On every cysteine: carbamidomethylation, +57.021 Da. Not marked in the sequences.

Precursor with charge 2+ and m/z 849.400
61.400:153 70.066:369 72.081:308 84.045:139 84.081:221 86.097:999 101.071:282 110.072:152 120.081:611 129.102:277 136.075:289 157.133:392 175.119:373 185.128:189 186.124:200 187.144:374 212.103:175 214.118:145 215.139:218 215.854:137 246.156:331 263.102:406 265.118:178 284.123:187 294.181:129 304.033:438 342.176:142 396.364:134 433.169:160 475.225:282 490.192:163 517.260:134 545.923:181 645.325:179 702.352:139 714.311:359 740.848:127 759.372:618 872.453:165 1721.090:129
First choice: FDSTGGFNLGGGINDAR
Estimated probability: 99%
Modifications: none | Matched intensity: 43% | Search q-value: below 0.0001 | Taxon: Cryptococcus neoformans
Annotation:
| m/z | ion |
|---|---|
| 86.097 | L/I immonium |
| 120.081 | F immonium |
| 175.119 | y1+ |
| 246.156 | y2+ |
| 263.102 | b2+ |
| 342.176 | NLGG internal |
| 433.169 | b4-H2O+ |
| 475.225 | y4+ |
| 490.192 | b5-H2O+ |
| 645.325 | y6+ |
| 702.352 | y7+ |
| 759.372 | y8+ |
| 872.453 | y9+ |

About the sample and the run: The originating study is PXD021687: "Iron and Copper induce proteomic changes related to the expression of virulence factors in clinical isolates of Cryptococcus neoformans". The sample comes from Cryptococcus neoformans VNI. Recorded for this sample: strain: clinical isolate 2807 (VNI); material: cytoplasmic protein extract of yeast cells; medium: minimal medium. Digestion was done with trypsin. Data were collected on Q Exactive HF.